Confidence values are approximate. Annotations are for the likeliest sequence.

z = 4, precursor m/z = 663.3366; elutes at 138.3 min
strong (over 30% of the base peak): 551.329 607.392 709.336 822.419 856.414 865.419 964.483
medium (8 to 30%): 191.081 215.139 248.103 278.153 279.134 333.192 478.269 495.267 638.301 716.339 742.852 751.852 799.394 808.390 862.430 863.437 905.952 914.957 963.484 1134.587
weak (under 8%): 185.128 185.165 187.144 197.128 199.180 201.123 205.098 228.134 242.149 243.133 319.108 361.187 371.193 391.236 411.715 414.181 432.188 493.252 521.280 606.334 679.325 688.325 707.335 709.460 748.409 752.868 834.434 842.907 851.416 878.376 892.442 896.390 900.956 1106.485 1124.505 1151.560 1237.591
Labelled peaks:
278.153 y2
391.236 y3
478.269 y4
638.301 y5
709.336 y6
822.419 y7
411.715 y7²⁺
371.193 b4
896.390 b9
1124.505 b11
1237.591 b12
716.339 b14²⁺
751.852 b15²⁺
808.390 b16²⁺
865.419 b17²⁺
914.957 b18²⁺
878.376 b9-H2O
1106.485 b11-H2O
707.335 b14-H2O²⁺
742.852 b15-H2O²⁺
799.394 b16-H2O²⁺
856.414 b17-H2O²⁺
905.952 b18-H2O²⁺
185.128 internal LA
201.123 internal SL
215.139 internal EL-CO
228.134 internal LN
242.149 internal GLA
243.133 internal EL
319.108 internal AC[+57.0215]S
432.188 internal IAC[+57.0215]S
Putative peptide: EGLAAHDAMVELHGALNVIAC[+57.0215]SLMK (confidence 99%)
Modified residues: carbamidomethylation on C21
Formula: C113H188N32O35S3
Monoisotopic mass: 2649.3077 Da
Precursor error: +3.6 ppm
Matched intensity: 54%
Bond coverage: 14 of 24
Observed mass: 2649.317 Da
Specificity: one end was not made by the enzyme
Order not fixed by the main ion series: E1-A4, A5-M9, V10-E11, H13-G14, M24-K25

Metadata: This one is from Nematostella vectensis. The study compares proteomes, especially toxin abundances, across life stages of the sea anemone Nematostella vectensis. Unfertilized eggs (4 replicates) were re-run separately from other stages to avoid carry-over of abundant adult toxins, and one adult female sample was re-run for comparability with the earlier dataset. Cleavage enzyme: trypsin. Recorded with HCD fragmentation (instrument: Q Exactive).